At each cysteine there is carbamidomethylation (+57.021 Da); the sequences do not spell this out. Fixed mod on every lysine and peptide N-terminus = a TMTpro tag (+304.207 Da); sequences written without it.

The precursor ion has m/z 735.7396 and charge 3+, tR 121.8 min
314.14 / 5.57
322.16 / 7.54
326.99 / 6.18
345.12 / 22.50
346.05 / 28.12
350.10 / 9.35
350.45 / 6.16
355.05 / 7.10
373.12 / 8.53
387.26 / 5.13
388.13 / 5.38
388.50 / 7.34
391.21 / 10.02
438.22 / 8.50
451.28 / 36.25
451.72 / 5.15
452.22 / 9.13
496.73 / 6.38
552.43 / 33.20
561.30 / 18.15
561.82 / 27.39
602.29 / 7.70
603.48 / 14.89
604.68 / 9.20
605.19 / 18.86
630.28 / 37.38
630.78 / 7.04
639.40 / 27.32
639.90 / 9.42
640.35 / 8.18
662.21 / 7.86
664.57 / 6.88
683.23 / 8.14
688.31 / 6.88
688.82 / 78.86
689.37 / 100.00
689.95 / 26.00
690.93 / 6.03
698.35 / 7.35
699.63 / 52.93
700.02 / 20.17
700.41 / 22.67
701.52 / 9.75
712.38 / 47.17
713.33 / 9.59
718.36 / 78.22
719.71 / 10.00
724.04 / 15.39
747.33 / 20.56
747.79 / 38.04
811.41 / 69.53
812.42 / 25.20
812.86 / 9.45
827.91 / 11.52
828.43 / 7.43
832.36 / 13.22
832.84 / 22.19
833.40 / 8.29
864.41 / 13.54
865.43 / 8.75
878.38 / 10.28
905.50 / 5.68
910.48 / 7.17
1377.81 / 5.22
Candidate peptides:
1) FAELVGAESSVVCTK (confident)
Formula: C85[13C]14H163N19[15N]4O30S | Explained intensity: 39% | Bonds covered: 9 of 14 | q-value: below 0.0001 | From protein: Probable subtilase-type protease inhibitor (sti, A0A291Q0S2) | Residues whose order the peaks leave open: F1-V5, G6-A7
Peak assignments: 451.28 = y1 +K, 712.38 = y3 +CT, 811.41 = y4 +V, 910.48 = y5 +V, 864.41 = b5, 496.73 = b7++ +GA, 561.30 = b8++ +E, 605.19 = b9++ +S, 698.35 = b11++ +SV, 747.79 = b12++ +V, 827.91 = b13++ +C, 878.38 = b14++ +T, 639.40 = b10-H2O++, 688.82 = b11-H2O++, 552.43 = y2 or b8-H2O++, 713.33 = y3 13C, 812.42 = y4 13C, 865.43 = b5 13C

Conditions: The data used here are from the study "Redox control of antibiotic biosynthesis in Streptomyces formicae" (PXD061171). The biological material was derived from Streptomyces formicae. Recorded for this sample: material: whole-cell biomass; medium: SFM agar; time: 5 days growth. Digested with trypsin. Instrument = Orbitrap Eclipse; fragmentation = CID. Low-resolution MS/MS; allow 0.5 m/z on fragment masses.